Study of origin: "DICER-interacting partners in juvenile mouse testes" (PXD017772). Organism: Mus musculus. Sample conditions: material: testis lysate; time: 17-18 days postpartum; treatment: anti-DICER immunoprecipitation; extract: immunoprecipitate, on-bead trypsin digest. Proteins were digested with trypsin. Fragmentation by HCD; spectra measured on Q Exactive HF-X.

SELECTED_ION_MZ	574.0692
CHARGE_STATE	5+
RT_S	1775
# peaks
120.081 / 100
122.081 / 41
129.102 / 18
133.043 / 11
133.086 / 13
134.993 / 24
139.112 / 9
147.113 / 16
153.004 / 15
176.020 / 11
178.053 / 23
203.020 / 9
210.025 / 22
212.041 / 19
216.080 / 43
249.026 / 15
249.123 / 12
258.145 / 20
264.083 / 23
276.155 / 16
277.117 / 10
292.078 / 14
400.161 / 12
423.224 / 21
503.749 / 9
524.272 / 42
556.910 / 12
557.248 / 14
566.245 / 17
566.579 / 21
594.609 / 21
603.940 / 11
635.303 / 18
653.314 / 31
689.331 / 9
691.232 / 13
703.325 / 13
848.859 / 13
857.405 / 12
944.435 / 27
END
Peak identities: 147.113 y1; 276.155 y2; 423.224 y3; 524.272 y4; 653.314 y5; 857.405 y7; 944.435 y8; 292.078 b2; 691.232 b5; 848.859 b14++; 566.245 b14+++; 603.940 b15+++; 129.102 y1-H2O; 258.145 y2-H2O; 635.303 y5-H2O; 133.043 a1; 264.083 a2; 249.123 internal-TF; 277.117 internal-FE; 400.161 internal-FDH; 120.081 F immonium; 566.579 b14+++ isotope
Proposed peptide: C[Carbamidomethyl]MFDHPDAEKTLNHLISGFETFEK
Estimated probability: 90%
Molecular formula: C127H188N32O40S2
Precursor error: -0.2 ppm
Cleavages seen: 11 of 23
Precursor neutral mass: 2865.310 Da
Stretches of unproven order: C1-M2, F3-H5, P6-H14, G18-F19